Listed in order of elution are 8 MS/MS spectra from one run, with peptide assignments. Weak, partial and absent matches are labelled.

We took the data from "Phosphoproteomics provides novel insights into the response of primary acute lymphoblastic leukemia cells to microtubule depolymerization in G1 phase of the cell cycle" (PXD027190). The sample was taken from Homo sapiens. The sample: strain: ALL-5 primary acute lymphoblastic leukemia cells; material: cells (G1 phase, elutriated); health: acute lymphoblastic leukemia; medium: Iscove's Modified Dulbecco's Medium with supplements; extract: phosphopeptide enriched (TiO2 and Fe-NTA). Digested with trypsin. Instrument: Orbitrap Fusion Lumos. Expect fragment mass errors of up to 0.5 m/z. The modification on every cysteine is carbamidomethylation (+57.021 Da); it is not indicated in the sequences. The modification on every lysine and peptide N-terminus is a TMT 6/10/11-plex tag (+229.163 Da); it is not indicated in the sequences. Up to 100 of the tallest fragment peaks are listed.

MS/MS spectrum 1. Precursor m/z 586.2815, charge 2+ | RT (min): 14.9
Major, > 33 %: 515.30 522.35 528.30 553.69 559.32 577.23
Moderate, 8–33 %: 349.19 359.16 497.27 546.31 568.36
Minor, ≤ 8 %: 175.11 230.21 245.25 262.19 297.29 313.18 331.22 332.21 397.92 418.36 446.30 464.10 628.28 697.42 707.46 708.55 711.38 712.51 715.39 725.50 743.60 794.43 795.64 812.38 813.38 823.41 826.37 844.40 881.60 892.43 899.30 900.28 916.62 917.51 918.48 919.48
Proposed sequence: ESS[+79.9663]PLSSR
Reliability: 98%
Cleavages seen: 6 of 7
Annotation: y1 = 175.11, y2-NH3 = 245.25, y2 = 262.19, y3 = 349.19, b1 = 359.16, b2 = 446.30, b3-H3PO4 = 515.30, y5 = 559.32, parent-H2O++ = 577.23, y6-H3PO4 = 628.28, y7-H3PO4 = 715.39, b5-H3PO4 = 725.50, b6-H3PO4 = 812.38, y7 = 813.38, b5 = 823.41, b6-H2O = 892.43

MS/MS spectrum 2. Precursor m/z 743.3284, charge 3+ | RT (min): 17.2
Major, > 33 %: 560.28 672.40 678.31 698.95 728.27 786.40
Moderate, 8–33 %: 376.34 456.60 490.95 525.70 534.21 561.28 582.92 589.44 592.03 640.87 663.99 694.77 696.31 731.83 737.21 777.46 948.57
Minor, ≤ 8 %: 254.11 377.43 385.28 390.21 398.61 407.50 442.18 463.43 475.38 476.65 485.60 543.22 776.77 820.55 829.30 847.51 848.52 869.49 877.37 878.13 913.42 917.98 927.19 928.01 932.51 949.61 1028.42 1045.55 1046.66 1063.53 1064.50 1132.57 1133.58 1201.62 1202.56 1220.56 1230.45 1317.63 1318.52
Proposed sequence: CTS[+79.9663]PRSS[+79.9663]DTEENVK
Reliability: 55%
Other possibilities: CTS[+79.9663]PRS[+79.9663]SDTEENVK, 35%; CTSPRS[+79.9663]S[+79.9663]DTEENVK, 5%
Annotation (first sequence): y1 = 376.34, y1 13C = 377.43, b1 = 390.21, b5-H3PO4++ = 407.50, b5++ = 456.60, a2 = 463.43, y2 = 475.38, b6-H2O++ or b2 = 490.95, b7-H3PO4++ = 534.21, b3-H3PO4 = 560.28, b3-H3PO4 13C = 561.28, y3 = 589.44, b8-H3PO4++ = 592.03, b8++ = 640.87, y5 = 847.51, y5 13C = 848.52, y12++ = 869.49, b12++ = 877.37, b13-H2O++ = 917.98, b13++ = 927.19, y6 = 948.57, y6 13C = 949.61, y7 = 1063.53, y7 13C = 1064.50, y8-H3PO4 = 1132.57, y8-H3PO4 13C = 1133.58, y9 = 1317.63, y9 13C = 1318.52

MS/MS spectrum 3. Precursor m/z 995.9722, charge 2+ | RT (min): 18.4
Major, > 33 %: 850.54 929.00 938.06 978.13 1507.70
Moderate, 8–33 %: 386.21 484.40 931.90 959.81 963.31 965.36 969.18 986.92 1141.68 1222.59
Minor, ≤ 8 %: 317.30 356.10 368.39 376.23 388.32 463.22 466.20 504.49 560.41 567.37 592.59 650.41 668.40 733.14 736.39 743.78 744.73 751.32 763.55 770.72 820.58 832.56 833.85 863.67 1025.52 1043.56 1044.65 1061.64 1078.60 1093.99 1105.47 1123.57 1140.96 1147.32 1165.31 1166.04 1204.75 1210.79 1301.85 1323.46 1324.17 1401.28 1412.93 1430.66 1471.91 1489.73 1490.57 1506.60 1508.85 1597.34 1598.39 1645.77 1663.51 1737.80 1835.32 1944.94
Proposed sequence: SS[+79.9663]PSTGSLDSGNESK
Reliability: 95%
Cleavages seen: 9 of 14
Annotation: b1 = 317.30, y1 = 376.23, b2-H3PO4 = 386.21, y2 = 463.22, b2-H2O = 466.20, b2 = 484.40, b4-H2O = 650.41, b5-H2O = 751.32, y5 = 763.55, y6-H2O = 832.56, y6 = 850.54, y7 = 965.36, parent-H2O++ = 986.92, b9-H3PO4 = 1043.56, b9-H3PO4 13C = 1044.65, y8-NH3 = 1061.64, b9-H2O = 1123.57, b9 = 1141.68, y10 = 1222.59, y11 = 1323.46, b13-H3PO4 = 1430.66, y13-H2O = 1489.73, y13-H2O 13C = 1490.57, y13 = 1507.70, y13 13C = 1508.85

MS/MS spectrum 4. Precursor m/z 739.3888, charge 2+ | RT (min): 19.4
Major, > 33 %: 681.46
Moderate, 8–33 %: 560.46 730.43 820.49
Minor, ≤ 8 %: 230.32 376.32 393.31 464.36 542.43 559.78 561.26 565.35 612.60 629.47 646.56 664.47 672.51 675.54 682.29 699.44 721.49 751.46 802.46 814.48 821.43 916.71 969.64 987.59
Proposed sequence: YATVSS[+79.9663]PSK
Reliability: 95%
Cleavages seen: 7 of 8
Annotation: y1 = 376.32, b1 = 393.31, b2 = 464.36, y3 = 560.46, b3 = 565.35, y4-H3PO4 = 629.47, b4 = 664.47, parent-H2O++ = 730.43, b5 = 751.46, b6-H3PO4 = 820.49, b6-H3PO4 13C = 821.43, y7-H3PO4 = 916.71, y8-H3PO4 = 987.59

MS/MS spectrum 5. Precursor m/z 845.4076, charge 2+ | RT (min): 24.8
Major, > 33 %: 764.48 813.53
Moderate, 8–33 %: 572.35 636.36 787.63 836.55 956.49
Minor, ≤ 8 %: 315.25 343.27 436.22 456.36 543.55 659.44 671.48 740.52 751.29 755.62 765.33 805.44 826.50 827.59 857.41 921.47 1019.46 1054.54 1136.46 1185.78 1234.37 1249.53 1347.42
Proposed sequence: ILSQS[+79.9663]TDSLNM[+15.9949]R
Reliability: 90%
Other possibilities: ILSQST[+79.9663]DSLNM[+15.9949]R, 5%
Cleavages seen: 7 of 11
Annotation (first sequence): a1 = 315.25, b1 = 343.27, y3 = 436.22, b2 = 456.36, b3 = 543.55, y5 = 636.36, b4 = 671.48, b5-H3PO4 = 740.52, y6 = 751.29, parent-H2O++ = 836.55, b7-H3PO4 = 956.49, y8 = 1019.46, b7 = 1054.54, y10-H3PO4 = 1136.46, y11-H3PO4 = 1249.53

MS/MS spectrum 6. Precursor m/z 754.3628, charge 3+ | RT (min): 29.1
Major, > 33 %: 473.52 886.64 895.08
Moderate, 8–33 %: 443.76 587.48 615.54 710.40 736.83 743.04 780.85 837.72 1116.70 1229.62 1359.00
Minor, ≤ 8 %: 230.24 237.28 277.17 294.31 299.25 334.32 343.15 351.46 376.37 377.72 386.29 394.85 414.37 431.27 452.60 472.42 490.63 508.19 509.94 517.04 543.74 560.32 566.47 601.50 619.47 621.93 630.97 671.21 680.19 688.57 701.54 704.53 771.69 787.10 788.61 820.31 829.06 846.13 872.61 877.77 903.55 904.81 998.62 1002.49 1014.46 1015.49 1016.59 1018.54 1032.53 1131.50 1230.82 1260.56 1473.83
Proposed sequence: LFES[+79.9663]SENIEDSNNPK
Reliability: 65%
Other possibilities: LFESS[+79.9663]ENIEDSNNPK, 30%
Annotation (first sequence): y1 = 376.37, b2-H2O = 472.42, y2 = 473.52, b7-H3PO4++ = 509.94, y7++ = 517.04, b8-H3PO4++ = 566.47, y3 = 587.48, b3-H2O = 601.50, b8++ = 615.54, b3 = 619.47, y4 = 701.54, b11++ = 780.85, y5 = 788.61, b12-H2O++ = 829.06, y13-H3PO4++ or b12++ = 837.72, b13-H3PO4++ = 846.13, y13++ = 886.64, b13++ = 895.08, y6 = 903.55, b6 = 1002.49, b7-H3PO4 = 1018.54, y7 = 1032.53, b7 = 1116.70, b8 = 1229.62, b8 13C = 1230.82, b10 = 1473.83

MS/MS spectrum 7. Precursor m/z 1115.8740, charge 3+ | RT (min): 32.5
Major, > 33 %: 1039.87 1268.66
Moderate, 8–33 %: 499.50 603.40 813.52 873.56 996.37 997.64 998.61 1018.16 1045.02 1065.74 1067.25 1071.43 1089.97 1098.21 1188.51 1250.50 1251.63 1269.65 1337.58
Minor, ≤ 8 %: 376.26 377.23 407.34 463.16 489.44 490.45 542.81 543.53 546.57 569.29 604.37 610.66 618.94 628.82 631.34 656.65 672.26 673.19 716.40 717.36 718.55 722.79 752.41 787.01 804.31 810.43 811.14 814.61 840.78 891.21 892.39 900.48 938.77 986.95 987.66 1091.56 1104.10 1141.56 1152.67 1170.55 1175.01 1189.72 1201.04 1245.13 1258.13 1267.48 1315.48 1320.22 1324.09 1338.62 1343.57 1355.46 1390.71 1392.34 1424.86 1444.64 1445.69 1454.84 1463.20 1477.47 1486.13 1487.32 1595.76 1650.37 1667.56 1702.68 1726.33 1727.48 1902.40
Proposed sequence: MQNNSS[+79.9663]PSISPNTSFTSDGSPSPLGGIK
Reliability: 65%
Other possibilities: MQNNSSPS[+79.9663]ISPNTSFTSDGSPSPLGGIK, 15%; MQNNSSPSIS[+79.9663]PNTSFTSDGSPSPLGGIK, 10%
Annotation (first sequence): y1 = 376.26, y1 13C = 377.23, y6++ = 407.34, y2 = 489.44, y2 13C = 490.45, y8++ = 499.50, y9++ = 542.81, y4 = 603.40, y4 13C = 604.37, y11++ = 628.82, b4 = 717.36, b4 13C = 718.55, b5 = 804.31, y6 = 813.52, y6 13C = 814.61, y7 = 900.48, b17-H3PO4++ or y18++ = 996.37, y8 = 997.64, y8 13C = 998.61, y19++ = 1039.87, y10 = 1141.56, b9-H3PO4 = 1170.55, y22++ = 1188.51, b9-H2O = 1250.50, b9-H2O 13C = 1251.63, b22-H2O++ = 1258.13, b9 = 1268.66, b9 13C = 1269.65, b10-H2O = 1337.58, b10 = 1355.46

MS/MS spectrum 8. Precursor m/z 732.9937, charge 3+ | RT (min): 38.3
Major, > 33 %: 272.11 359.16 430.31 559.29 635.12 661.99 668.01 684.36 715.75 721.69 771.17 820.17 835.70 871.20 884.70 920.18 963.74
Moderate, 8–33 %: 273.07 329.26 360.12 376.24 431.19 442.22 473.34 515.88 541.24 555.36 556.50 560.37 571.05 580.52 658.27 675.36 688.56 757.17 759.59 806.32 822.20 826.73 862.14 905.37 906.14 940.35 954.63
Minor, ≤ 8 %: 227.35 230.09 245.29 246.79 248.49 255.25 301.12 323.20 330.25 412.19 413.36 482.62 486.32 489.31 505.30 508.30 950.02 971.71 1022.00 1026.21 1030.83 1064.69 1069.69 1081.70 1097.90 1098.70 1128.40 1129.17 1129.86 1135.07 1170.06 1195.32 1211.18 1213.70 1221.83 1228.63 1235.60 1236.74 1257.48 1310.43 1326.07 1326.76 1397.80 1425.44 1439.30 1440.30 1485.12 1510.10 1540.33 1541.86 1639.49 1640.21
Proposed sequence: VLLGFS[+79.9663]SDES[+79.9663]DVEASPR
Reliability: 65%
Other possibilities: VLLGFSS[+79.9663]DES[+79.9663]DVEASPR, 35%
Annotation (first sequence): y2 = 272.11, b1 = 329.26, y3 = 359.16, y3 13C = 360.12, y4-H2O = 412.19, y4 = 430.31, y4 13C = 431.19, b2 = 442.22, y9-H3PO4++ = 486.32, b8-H3PO4++ = 515.88, y5-H2O = 541.24, b3 = 555.36, b3 13C = 556.50, y5 = 559.29, y5 13C = 560.37, b9-H3PO4++ = 580.52, y6 = 658.27, b11-H3PO4++ = 721.69, b5 = 759.59, b12-H3PO4++ = 771.17, b12++ = 820.17, y14++ = 822.20, b13-H3PO4++ = 835.70, b14-H3PO4++ = 871.20, b13++ = 884.70, b14++ = 920.18, y8 = 940.35, b15-H2O++ = 954.63, b15++ = 963.74, b8 = 1128.40, b9 = 1257.48